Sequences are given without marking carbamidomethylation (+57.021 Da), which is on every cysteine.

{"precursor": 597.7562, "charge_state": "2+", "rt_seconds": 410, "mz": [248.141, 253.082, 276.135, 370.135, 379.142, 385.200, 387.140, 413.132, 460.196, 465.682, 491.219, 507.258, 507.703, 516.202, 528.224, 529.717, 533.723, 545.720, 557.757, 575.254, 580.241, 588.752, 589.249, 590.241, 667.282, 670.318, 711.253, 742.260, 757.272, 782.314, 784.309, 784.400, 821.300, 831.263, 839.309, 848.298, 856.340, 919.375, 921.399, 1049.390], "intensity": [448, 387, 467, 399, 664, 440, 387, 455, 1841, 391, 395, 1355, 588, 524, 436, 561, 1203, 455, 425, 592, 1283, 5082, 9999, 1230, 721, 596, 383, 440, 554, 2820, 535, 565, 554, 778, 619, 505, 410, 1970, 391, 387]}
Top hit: QFHDCCVTK
Match confidence: 99%
Theoretical neutral mass: 1193.4958 Da | Intensity explained: 66% | Cleavages seen: 6 of 8 | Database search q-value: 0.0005 | Order not shown by the fragments: V7-K9
Labelled peaks: [(248.14, "a2"), (276.14, "b2"), (385.20, "a3"), (460.20, "y7^2+"), (507.26, "y4"), (528.22, "b4"), (533.72, "y8^2+"), (588.75, "p-H2O^2+"), (589.25, "p-NH3^2+"), (667.28, "y5"), (782.31, "y6"), (831.26, "b6-NH3"), (848.30, "b6"), (919.38, "y7")]

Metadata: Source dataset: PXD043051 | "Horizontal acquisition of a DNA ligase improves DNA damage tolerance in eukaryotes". The biological material was derived from Adineta vaga. Sample conditions: material: whole animal soluble protein extract. Digested with trypsin. The measurements were made on timsTOF Pro.